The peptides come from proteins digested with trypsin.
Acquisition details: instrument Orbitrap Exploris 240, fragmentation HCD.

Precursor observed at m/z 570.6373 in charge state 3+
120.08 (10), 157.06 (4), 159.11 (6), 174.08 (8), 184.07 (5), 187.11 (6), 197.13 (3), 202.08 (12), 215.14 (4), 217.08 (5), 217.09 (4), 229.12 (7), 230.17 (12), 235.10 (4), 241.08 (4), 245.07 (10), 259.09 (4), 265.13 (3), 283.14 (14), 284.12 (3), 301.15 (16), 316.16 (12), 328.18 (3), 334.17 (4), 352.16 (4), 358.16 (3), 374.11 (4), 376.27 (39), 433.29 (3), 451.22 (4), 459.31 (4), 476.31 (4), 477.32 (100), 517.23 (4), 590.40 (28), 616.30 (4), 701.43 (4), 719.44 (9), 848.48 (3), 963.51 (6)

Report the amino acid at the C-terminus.
Residue: lysine (K).

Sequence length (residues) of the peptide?
13 amino acid residues.

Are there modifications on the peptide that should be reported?
Yes, the peptide has a TMT 6/10/11-plex tag on K13.

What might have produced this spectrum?
NSVFSVLDEEITK(tmt)
Probability correct: 99%

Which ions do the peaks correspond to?
120.08 [F immonium], 159.11 [SV-CO internal], 174.08 [a2], 184.07 [b2-H2O], 187.11 [SV internal], 197.13 [IT-H2O internal], 202.08 [b2], 215.14 [IT internal], 217.08 [DE-CO internal], 217.09 [FS-H2O internal], 229.12 [LD internal], 230.17 [intact tag], 235.10 [FS internal], 241.08 [EE-H2O internal], 245.07 [DE internal], 259.09 [EE internal], 283.14 [b3-H2O], 284.12 [b3-NH3], 301.15 [b3], 316.16 [SVF-H2O internal], 328.18 [VLD internal], 334.17 [SVF internal], 358.16 [LDE internal], 374.11 [DEE internal], 376.27 [y1], 459.31 [y2-H2O], 477.32 [y2], 517.23 [b5-H2O], 590.40 [y3], 616.30 [b6-H2O], 701.43 [y4-H2O], 719.44 [y4], 848.48 [y5], 963.51 [y6]

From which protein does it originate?
Microtubule-actin cross-linking factor 1, isoforms 1/2/3/4 (Macf1, Q9QXZ0), residues 1211 to 1223.